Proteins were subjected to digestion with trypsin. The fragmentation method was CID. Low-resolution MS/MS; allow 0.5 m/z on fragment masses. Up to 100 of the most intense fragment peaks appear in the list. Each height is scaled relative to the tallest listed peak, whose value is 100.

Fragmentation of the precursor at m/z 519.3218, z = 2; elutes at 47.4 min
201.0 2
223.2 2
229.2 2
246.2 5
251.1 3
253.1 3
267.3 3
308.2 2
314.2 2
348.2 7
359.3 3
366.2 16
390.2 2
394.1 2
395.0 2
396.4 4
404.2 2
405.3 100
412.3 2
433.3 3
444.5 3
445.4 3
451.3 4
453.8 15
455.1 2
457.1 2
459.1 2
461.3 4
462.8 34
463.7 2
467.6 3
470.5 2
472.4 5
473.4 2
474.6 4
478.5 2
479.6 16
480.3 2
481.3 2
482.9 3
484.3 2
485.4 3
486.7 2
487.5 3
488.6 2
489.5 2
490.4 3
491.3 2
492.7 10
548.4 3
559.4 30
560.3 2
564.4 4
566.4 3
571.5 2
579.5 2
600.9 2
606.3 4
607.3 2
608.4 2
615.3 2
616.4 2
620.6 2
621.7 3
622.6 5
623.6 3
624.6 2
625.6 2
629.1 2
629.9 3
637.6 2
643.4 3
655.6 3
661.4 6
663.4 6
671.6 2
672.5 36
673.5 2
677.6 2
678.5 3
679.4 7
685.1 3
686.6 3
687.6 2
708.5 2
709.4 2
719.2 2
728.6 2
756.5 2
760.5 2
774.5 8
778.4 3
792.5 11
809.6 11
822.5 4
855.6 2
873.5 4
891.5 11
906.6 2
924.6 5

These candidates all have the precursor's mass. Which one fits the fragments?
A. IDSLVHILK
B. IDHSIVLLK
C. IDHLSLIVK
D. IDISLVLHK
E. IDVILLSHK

The answer is C, IDHLSLIVK.

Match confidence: near certain
Peaks accounted for: {"246.2": "y2", "348.2": "b3-H2O", "359.3": "y3", "366.2": "b3", "405.3": "y7++", "453.8": "y8-H2O++", "461.3": "b4-H2O", "462.8": "y8++", "472.4": "y4", "473.4": "y4 isotope", "548.4": "b5-H2O", "559.4": "y5", "560.3": "y5 isotope", "566.4": "b5", "661.4": "b6-H2O", "672.5": "y6", "673.5": "y6 isotope", "679.4": "b6", "774.5": "b7-H2O", "792.5": "b7", "809.6": "y7", "873.5": "b8-H2O", "891.5": "b8", "924.6": "y8"}